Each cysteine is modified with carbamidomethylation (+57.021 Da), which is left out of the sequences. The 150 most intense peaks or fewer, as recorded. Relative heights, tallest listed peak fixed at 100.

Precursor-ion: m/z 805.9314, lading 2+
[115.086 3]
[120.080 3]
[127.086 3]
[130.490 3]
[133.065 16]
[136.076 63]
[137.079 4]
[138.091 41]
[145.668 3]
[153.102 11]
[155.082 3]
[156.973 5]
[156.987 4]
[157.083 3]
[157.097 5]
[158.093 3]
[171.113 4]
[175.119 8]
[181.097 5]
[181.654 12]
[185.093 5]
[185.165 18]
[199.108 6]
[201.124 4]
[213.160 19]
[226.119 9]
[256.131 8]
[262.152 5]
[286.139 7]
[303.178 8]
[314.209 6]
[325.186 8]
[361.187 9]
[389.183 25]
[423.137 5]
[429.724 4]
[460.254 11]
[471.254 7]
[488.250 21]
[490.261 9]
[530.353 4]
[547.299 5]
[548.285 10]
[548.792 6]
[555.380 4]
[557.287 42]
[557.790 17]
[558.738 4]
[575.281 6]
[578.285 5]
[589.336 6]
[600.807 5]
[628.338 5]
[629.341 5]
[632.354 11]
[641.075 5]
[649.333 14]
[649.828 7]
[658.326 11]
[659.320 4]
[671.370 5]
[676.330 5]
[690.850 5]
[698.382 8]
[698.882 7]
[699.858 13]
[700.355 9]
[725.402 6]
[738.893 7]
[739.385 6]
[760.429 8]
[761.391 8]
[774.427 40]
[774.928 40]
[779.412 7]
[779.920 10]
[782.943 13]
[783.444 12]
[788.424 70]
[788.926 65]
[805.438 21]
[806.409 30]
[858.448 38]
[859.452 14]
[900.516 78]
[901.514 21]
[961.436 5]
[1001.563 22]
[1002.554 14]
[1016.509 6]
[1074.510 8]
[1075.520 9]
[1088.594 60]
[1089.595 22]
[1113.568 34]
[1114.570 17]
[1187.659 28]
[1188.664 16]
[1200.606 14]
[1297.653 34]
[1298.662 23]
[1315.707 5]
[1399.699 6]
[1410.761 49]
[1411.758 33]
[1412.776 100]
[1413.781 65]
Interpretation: IVTPSPGTPEGPW[+3.9949]LR
Reliability: probable
Mods: oxidation to kynurenine on W13 | Intensity explained: 23%
Identified fragments: [(175.12, "y1"), (632.35, "y5"), (761.39, "y6"), (858.45, "y7"), (429.72, "y7²⁺"), (1016.51, "y9"), (1113.57, "y10"), (557.29, "y10²⁺"), (1200.61, "y11"), (600.81, "y11²⁺"), (1297.65, "y12"), (649.33, "y12²⁺"), (699.86, "y13²⁺"), (213.16, "b2"), (314.21, "b3"), (158.09, "y1-NH3"), (471.25, "y8-H2O²⁺"), (548.29, "y10-H2O²⁺"), (690.85, "y13-H2O²⁺"), (185.17, "a2"), (256.13, "PGT internal"), (286.14, "TPS internal"), (557.79, "y10²⁺ isotope"), (700.36, "y13²⁺ isotope"), (859.45, "y7 isotope"), (1114.57, "y10 isotope"), (1298.66, "y12 isotope")]

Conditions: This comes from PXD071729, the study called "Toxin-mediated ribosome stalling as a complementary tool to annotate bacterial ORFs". Organism: Mycobacterium tuberculosis H37Rv. Protein digestion was performed with trypsin. Mass spectrometer: Orbitrap Eclipse.